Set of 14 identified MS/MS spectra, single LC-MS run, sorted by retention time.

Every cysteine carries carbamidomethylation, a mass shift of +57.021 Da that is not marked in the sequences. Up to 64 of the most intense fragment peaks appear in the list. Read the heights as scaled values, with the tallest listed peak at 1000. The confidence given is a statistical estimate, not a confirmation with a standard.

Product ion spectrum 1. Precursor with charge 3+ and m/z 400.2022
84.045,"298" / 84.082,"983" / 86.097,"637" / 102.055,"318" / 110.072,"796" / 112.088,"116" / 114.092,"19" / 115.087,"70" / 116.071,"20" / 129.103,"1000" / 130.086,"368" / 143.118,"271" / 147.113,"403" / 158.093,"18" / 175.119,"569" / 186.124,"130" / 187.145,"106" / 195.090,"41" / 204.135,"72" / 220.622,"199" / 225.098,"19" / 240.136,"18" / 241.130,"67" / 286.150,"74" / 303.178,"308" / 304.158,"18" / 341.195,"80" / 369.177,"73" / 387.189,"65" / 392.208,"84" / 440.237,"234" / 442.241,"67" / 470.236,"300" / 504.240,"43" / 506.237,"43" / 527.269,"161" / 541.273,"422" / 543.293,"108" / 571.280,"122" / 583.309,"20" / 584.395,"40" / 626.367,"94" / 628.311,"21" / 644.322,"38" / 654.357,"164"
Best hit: GIRDETSHQR
Reliability: 0.99
Mods: none
Monoisotopic mass: 1197.5850 Da
Intensity explained: 47%
Cleavages seen: 6 of 9
Fragment ions: 175.12 y1; 303.18 y2; 440.24 y3; 220.62 y3++; 527.27 y4; 628.31 y5; 442.24 b4; 571.28 b5; 158.09 y1-NH3; 506.24 y8-NH3++; 143.12 a2; 543.29 a5; 84.05 immonium E-H2O; 86.10 immonium L/I; 102.06 immonium E; 110.07 immonium H; 112.09 immonium R-NH3

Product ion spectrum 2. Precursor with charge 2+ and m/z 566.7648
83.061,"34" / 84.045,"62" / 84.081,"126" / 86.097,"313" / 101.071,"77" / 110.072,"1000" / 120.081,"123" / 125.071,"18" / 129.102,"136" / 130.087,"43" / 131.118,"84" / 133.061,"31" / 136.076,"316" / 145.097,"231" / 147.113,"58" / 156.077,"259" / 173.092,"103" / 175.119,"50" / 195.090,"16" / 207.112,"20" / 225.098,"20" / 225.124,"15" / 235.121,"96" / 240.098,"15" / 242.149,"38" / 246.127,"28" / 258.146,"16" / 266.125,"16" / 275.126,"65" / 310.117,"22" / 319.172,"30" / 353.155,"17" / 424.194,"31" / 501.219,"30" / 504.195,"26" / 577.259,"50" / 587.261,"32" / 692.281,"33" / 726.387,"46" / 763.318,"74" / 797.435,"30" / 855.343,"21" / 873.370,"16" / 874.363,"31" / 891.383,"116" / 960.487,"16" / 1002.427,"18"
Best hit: IQQADEESGR
Reliability: 0.99
Mods: none
Monoisotopic mass: 1131.5156 Da
Intensity explained: 24%
Cleavages seen: 6 of 9
From protein: Probable sugar phosphate/phosphate translocator At5g11230 (At5g11230, Q9LFN3)
Protein positions: 323-332
Protein's organism: Arabidopsis thaliana
Fragment ions: 175.12 y1; 319.17 y3; 577.26 y5; 692.28 y6; 763.32 y7; 891.38 y8; 242.15 b2; 873.37 y8-H2O; 874.36 y8-NH3; 1002.43 y9-NH3; 501.22 y9-H2O++; 225.12 b2-NH3; 84.05 immonium E-H2O; 86.10 immonium L/I; 101.07 immonium Q

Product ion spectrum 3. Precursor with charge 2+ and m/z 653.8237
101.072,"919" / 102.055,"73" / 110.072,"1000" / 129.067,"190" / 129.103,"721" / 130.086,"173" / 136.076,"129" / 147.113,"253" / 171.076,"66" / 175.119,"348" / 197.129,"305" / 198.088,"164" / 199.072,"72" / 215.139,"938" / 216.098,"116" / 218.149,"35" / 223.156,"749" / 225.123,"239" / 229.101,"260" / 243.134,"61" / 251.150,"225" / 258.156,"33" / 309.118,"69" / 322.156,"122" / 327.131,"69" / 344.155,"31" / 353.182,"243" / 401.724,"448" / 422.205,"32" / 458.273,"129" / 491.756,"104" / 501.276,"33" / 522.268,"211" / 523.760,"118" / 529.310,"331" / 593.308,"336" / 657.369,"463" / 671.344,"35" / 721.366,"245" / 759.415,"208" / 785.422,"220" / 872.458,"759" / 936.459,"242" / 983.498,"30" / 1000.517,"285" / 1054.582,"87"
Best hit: EIQSQQATVM(+15.99)R
Reliability: 0.99
Mods: oxidation on M10
Monoisotopic mass: 1305.6347 Da
Intensity explained: 53%
Cleavages seen: 7 of 10
Fragment ions: 175.12 y1; 322.16 y2; 522.27 y4; 593.31 y5; 721.37 y6; 936.46 y8; 243.13 b2; 258.16 y2-CH4SO; 458.27 y4-CH4SO; 529.31 y5-CH4SO; 657.37 y6-CH4SO; 785.42 y7-CH4SO; 872.46 y8-CH4SO; 1000.52 y9-CH4SO; 523.76 y9-H2O++; 225.12 b2-H2O; 353.18 b3-H2O; 102.06 a1; 215.14 a2; 344.16 int QSQ; 101.07 immonium Q

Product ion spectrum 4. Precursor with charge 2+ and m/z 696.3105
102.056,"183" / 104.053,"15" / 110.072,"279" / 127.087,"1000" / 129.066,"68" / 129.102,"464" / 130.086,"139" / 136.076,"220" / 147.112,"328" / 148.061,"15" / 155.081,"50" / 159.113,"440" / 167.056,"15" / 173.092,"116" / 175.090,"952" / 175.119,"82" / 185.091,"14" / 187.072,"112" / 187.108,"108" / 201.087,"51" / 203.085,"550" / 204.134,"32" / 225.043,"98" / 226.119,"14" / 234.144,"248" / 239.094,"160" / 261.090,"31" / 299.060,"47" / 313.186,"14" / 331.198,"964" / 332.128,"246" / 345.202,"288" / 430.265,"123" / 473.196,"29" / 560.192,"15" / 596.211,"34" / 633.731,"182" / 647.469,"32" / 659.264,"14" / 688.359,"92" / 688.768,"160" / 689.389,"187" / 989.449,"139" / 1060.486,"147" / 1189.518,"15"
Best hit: AMEAGEDSGNVPSK
Reliability: 0.99
Mods: none
Monoisotopic mass: 1390.6035 Da
Intensity explained: 59%
Cleavages seen: 8 of 13
From protein: Ras-related protein RABA1d (RABA1D, Q9SN35)
Protein positions: 182-195
Protein's organism: Arabidopsis thaliana
Fragment ions: 147.11 y1; 234.14 y2; 331.20 y3; 430.27 y4; 688.36 y7; 989.45 y10; 1060.49 y11; 1189.52 y12; 203.09 b2; 332.13 b3; 129.10 y1-H2O; 130.09 y1-NH3; 313.19 y3-H2O; 175.09 a2; 129.07 int AG; 173.09 int EA-CO; 185.09 int PS; 187.07 int GE; 201.09 int EA; 261.09 int ME; 102.06 immonium E; 104.05 immonium M

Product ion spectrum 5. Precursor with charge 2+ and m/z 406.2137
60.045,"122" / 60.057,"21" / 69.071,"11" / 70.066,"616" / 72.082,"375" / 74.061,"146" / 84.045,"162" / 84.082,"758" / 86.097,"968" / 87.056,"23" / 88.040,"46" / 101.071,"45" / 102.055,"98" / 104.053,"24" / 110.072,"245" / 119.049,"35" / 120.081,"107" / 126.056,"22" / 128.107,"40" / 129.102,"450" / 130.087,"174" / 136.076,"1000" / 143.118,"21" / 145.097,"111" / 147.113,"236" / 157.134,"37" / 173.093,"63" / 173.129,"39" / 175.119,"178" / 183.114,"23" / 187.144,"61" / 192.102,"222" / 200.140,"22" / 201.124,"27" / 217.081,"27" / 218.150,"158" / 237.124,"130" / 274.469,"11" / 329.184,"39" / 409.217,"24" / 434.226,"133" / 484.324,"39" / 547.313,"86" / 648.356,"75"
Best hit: YTISEAK
Reliability: 0.98
Mods: none
Monoisotopic mass: 810.4123 Da
Intensity explained: 66%
Cleavages seen: 5 of 6
Fragment ions: 147.11 y1; 218.15 y2; 434.23 y4; 547.31 y5; 648.36 y6; 129.10 y1-H2O; 130.09 y1-NH3; 200.14 y2-H2O; 201.12 y2-NH3; 329.18 y3-H2O; 237.12 a2; 217.08 int SE; 60.05 immonium S; 74.06 immonium T; 84.05 immonium E-H2O; 84.08 immonium K-NH3; 86.10 immonium L/I; 102.06 immonium E; 136.08 immonium Y

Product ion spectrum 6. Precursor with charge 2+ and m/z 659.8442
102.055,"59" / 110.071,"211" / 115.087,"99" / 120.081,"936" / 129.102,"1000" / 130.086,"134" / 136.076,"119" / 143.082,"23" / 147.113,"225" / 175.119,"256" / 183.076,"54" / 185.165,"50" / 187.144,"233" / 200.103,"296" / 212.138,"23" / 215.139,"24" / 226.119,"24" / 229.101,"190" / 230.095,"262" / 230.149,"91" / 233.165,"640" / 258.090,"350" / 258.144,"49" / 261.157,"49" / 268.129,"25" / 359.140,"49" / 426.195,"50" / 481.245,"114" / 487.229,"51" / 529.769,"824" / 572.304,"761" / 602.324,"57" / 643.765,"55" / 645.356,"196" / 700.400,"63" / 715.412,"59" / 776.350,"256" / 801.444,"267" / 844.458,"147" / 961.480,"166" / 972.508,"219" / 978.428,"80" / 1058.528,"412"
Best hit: FLPCTKPAGAEK
Reliability: 0.99
Mods: only the fixed ones
Monoisotopic mass: 1317.6751 Da
Intensity explained: 76%
Cleavages seen: 7 of 11
From protein: MLO-like protein 15 (MLO15, O80580)
Protein positions: 90-101
Protein's organism: Arabidopsis thaliana
Fragment ions: 147.11 y1; 572.30 y6; 700.40 y7; 801.44 y8; 961.48 y9; 481.25 y9++; 1058.53 y10; 529.77 y10++; 261.16 b2; 972.51 b9; 129.10 y1-H2O; 130.09 y1-NH3; 258.14 y2-H2O; 233.17 a2; 200.10 int AGA; 212.14 int TK-H2O; 226.12 int PAG; 230.10 int PC-CO; 230.15 int TK; 258.09 int PC; 359.14 int PCT; 426.20 int PAGAE; 102.06 immonium E; 120.08 immonium F

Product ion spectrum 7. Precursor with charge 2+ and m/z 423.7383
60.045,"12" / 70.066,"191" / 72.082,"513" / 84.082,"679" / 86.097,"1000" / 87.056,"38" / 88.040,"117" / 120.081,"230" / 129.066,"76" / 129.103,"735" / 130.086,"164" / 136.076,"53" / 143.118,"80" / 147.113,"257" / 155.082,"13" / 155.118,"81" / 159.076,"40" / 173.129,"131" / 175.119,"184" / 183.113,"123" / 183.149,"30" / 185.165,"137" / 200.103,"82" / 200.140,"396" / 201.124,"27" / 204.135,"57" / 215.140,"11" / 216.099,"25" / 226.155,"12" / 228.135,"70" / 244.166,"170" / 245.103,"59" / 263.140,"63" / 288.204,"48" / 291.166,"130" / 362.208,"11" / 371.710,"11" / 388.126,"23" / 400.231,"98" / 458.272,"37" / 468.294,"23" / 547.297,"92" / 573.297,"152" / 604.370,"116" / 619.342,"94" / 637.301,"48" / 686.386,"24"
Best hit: NLAGSLSGK
Reliability: 0.95
Mods: none
Monoisotopic mass: 845.4607 Da
Intensity explained: 54%
Cleavages seen: 4 of 8
Fragment ions: 147.11 y1; 204.14 y2; 291.17 y3; 619.34 y7; 228.14 b2; 129.10 y1-H2O; 130.09 y1-NH3; 87.06 a1; 200.14 a2; 216.10 int AGS; 60.05 immonium S; 84.08 immonium K-NH3; 86.10 immonium L/I

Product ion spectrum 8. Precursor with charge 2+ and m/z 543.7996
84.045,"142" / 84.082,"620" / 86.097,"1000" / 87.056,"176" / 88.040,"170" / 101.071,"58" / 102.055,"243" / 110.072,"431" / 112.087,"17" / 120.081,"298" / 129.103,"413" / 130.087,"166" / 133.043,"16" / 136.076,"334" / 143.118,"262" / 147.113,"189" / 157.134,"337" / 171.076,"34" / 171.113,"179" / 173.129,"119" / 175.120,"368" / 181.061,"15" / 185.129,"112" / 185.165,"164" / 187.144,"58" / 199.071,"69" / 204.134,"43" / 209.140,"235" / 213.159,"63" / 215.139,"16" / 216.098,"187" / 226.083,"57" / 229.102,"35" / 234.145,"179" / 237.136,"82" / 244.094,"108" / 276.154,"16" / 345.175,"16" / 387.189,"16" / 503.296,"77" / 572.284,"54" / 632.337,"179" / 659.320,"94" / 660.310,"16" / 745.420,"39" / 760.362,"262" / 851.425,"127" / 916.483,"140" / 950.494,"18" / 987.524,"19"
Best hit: VAGNIETNLR
Reliability: 0.99
Mods: none
Monoisotopic mass: 1085.5829 Da
Intensity explained: 35%
Cleavages seen: 6 of 9
Fragment ions: 175.12 y1; 503.30 y4; 632.34 y5; 745.42 y6; 916.48 y8; 987.52 y9; 171.11 b2; 143.12 a2; 84.05 immonium E-H2O; 86.10 immonium L/I; 87.06 immonium N; 102.06 immonium E; 112.09 immonium R-NH3

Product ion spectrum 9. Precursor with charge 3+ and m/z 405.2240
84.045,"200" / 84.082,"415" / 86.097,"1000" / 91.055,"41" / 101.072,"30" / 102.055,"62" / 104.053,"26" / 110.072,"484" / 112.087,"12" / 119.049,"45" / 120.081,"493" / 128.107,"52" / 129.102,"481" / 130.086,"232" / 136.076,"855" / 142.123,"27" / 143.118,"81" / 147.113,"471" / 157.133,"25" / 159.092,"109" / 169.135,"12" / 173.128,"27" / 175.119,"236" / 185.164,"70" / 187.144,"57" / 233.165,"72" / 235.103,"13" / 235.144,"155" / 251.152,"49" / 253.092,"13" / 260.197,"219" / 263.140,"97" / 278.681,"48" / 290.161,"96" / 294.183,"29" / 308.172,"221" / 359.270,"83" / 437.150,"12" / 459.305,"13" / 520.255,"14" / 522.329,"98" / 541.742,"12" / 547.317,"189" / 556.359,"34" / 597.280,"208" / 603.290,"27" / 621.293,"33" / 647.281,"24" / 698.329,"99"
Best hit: GLHPDTAYVIK
Reliability: 0.99
Mods: none
Monoisotopic mass: 1212.6503 Da
Intensity explained: 68%
Cleavages seen: 6 of 10
Fragment ions: 147.11 y1; 260.20 y2; 522.33 y4; 308.17 b3; 520.26 b5; 621.29 b6; 129.10 y1-H2O; 130.09 y1-NH3; 290.16 b3-H2O; 603.29 b6-H2O; 143.12 a2; 235.14 int YV-CO; 251.15 int LH; 263.14 int YV; 84.08 immonium K-NH3; 86.10 immonium L/I; 110.07 immonium H; 136.08 immonium Y

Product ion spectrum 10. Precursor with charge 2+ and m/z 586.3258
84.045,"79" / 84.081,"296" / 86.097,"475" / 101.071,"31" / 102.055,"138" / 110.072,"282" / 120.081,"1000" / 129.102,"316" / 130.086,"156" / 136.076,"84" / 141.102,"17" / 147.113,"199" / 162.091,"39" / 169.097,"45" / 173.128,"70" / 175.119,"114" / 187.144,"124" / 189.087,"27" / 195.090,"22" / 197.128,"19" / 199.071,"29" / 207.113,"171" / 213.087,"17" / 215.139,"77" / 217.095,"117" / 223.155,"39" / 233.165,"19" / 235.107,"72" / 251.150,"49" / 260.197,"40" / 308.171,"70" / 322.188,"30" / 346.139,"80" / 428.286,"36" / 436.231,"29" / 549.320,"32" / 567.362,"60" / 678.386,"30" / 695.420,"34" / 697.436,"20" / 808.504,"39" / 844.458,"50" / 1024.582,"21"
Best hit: FSELQGHLIK
Reliability: 0.99
Mods: none
Monoisotopic mass: 1170.6397 Da
Intensity explained: 81%
Cleavages seen: 7 of 9
Fragment ions: 147.11 y1; 260.20 y2; 567.36 y5; 695.42 y6; 808.50 y7; 1024.58 y9; 235.11 b2; 129.10 y1-H2O; 130.09 y1-NH3; 217.10 b2-H2O; 346.14 b3-H2O; 207.11 a2; 195.09 int GH; 223.16 int HL-CO; 251.15 int HL; 308.17 int GHL; 436.23 int LQGH; 84.05 immonium E-H2O; 84.08 immonium K-NH3; 86.10 immonium L/I; 101.07 immonium Q; 102.06 immonium E; 110.07 immonium H; 120.08 immonium F

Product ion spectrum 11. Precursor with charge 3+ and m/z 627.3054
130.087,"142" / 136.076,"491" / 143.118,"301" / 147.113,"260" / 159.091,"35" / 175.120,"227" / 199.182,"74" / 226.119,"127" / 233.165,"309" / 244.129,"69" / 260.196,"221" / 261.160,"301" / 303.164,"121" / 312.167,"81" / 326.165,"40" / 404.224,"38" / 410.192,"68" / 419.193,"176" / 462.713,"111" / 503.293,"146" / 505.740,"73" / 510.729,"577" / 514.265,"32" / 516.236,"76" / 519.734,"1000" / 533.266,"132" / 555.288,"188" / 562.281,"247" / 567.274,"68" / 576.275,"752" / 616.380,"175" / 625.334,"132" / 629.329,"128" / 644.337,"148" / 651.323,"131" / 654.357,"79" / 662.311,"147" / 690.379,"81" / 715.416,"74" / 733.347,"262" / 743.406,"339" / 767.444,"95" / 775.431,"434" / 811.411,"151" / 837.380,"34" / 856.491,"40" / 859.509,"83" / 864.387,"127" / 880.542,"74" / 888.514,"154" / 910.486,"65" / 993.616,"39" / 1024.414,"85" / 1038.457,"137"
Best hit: RTDGLTVLCMAEETAGR
Reliability: 0.99
Mods: only the fixed ones
Monoisotopic mass: 1878.8928 Da
Intensity explained: 17%
Cleavages seen: 9 of 16
From protein: Vesicle-associated membrane protein 711 (VAMP711, O49377)
Protein positions: 57-73
Protein's organism: Arabidopsis thaliana
Fragment ions: 175.12 y1; 404.22 y4; 533.27 y5; 662.31 y6; 733.35 y7; 864.39 y8; 1024.41 y9; 644.34 b6; 743.41 b7; 856.49 b8; 516.24 y5-NH3

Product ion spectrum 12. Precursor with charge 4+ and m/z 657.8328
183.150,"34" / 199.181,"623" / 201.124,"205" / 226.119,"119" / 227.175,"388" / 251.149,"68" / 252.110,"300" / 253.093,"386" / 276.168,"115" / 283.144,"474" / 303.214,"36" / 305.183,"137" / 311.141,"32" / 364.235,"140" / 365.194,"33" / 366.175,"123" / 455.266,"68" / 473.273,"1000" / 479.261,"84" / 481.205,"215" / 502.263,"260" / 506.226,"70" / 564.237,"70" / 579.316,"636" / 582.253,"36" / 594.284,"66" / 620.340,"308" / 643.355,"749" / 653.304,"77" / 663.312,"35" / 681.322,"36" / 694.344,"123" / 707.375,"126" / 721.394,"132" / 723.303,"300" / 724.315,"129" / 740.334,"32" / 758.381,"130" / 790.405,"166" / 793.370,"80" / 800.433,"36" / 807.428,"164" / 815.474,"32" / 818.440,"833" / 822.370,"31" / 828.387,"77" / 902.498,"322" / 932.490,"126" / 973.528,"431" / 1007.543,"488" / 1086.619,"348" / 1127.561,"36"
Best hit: ILHDLDTVFKDDFHNPTFPAGTK
Reliability: 0.90
Mods: none
Monoisotopic mass: 2627.3020 Da
Intensity explained: 42%
Cleavages seen: 10 of 22
Fragment ions: 305.18 y3; 473.27 y5; 620.34 y6; 721.39 y7; 818.44 y8; 932.49 y9; 227.18 b2; 364.24 b3; 479.26 b4; 707.38 b6; 455.27 y5-H2O; 800.43 y8-H2O; 790.41 b7-H2O; 199.18 a2; 226.12 int PAG; 366.18 int LHD; 481.21 int HDLD; 506.23 int FKDD

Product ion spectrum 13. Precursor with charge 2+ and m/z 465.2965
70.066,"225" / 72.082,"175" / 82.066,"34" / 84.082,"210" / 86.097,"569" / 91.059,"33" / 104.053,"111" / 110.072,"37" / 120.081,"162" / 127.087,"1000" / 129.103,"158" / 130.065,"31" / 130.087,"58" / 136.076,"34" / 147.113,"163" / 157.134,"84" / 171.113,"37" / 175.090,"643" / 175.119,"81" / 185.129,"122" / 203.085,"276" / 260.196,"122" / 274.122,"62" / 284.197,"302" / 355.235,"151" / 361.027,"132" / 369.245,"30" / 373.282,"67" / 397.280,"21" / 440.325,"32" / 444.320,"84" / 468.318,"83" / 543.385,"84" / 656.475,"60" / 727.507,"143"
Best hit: AMALVALLK
Reliability: 0.99
Mods: none
Monoisotopic mass: 928.5780 Da
Intensity explained: 66%
Cleavages seen: 7 of 8
Fragment ions: 147.11 y1; 260.20 y2; 373.28 y3; 444.32 y4; 543.39 y5; 656.48 y6; 727.51 y7; 203.09 b2; 274.12 b3; 129.10 y1-H2O; 130.09 y1-NH3; 175.09 a2; 157.13 int AL-CO; 171.11 int VA; 185.13 int AL; 284.20 int ALV; 355.24 int ALVA; 397.28 int LVAL; 72.08 immonium V; 84.08 immonium K-NH3; 86.10 immonium L/I; 104.05 immonium M

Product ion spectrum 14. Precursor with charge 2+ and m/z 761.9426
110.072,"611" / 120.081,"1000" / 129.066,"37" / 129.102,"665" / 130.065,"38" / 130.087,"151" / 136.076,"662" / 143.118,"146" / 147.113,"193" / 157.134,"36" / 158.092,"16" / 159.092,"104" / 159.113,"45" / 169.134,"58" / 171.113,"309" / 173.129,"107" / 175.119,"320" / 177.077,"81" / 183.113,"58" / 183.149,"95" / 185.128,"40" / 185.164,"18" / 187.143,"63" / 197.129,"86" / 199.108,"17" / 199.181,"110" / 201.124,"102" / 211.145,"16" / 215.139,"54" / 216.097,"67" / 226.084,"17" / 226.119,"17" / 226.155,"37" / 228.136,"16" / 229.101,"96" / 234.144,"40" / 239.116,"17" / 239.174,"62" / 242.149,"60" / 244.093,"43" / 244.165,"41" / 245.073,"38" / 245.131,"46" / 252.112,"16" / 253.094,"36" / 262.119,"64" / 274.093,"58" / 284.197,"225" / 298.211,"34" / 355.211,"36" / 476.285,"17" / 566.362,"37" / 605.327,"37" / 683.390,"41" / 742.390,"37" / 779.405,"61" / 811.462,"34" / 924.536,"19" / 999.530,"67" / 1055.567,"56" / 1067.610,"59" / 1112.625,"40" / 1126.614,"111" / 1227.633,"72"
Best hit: VALIAMLQSLQHAK
Reliability: 0.99
Mods: none
Monoisotopic mass: 1521.8701 Da
Intensity explained: 38%
Cleavages seen: 8 of 13
Fragment ions: 147.11 y1; 355.21 y3; 683.39 y6; 924.54 y8; 1055.57 y9; 1126.61 y10; 171.11 b2; 284.20 b3; 129.10 y1-H2O; 130.09 y1-NH3; 201.12 y2-NH3; 143.12 a2; 110.07 immonium H
Another precursor seems to contribute: FNSLDELTHDLGSLHELSTR [z=3] - 175.12 y1; 262.12 b2; 476.29 y4; 605.33 y5; 742.39 y6; 999.53 y9; 1227.63 y11

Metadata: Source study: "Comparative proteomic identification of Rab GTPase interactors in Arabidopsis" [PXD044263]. Derived from Arabidopsis thaliana. Conditions of this sample: strain: Col-0; material: roots; treatment: naphthyl acetic acid; dose: 5 µM; time: 3 days after treatment (17 days growth); medium: 0.3x Murashige and Skoog, 1% sucrose, liquid; extract: anti-GFP co-immunoprecipitation of crosslinked microsomes. The peptides result from digestion with trypsin. Analysis was carried out on Q Exactive.